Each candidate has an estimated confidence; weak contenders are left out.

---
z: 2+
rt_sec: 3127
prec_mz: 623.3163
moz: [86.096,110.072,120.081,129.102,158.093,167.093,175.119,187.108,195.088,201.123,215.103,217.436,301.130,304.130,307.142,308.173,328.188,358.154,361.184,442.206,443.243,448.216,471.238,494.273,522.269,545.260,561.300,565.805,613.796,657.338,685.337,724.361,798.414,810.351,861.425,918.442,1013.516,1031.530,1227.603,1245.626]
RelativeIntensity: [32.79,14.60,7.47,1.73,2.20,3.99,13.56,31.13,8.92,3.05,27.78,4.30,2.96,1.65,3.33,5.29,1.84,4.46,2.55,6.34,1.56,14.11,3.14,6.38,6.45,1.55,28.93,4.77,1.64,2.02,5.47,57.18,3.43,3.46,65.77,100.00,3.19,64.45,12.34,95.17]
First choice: DVIGHYISGER (0.99)
Molecular formula: C54H84N16O18
Precursor mass error: +2.5 ppm
Matched intensity: 93%
Cleavages seen: 9 of 10
From protein: Mitochondrial ubiquitin ligase activator of NFKB 1 (MUL1, Q969V5)
Peak annotations: imm. L/I = 86.10, imm. H = 110.07, y(1)-NH3 = 158.09, GH-CO internal = 167.09, y(1) = 175.12, a(2) = 187.11, GH internal = 195.09, IS internal = 201.12, b(2) = 215.10, HY internal = 301.13, IGH internal = 308.17, b(3) = 328.19, GHY internal = 358.15, y(3) = 361.18, y(4) = 448.22, IGHY internal = 471.24, a(5) = 494.27, b(5) = 522.27, y(5) = 561.30, y(10)²⁺ = 565.81, a(6) = 657.34, b(6) = 685.34, y(6) = 724.36, b(7) = 798.41, y(7) = 861.43, y(8) = 918.44, y(9)-H2O = 1013.52, y(9) = 1031.53, precursor = 1245.63

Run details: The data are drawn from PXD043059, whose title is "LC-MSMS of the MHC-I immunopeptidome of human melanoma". The sample is from Homo sapiens. Experimental condition: extract: MHC class I immunoprecipitated peptides. Protease: none. Instrument for these spectra: orbitrap.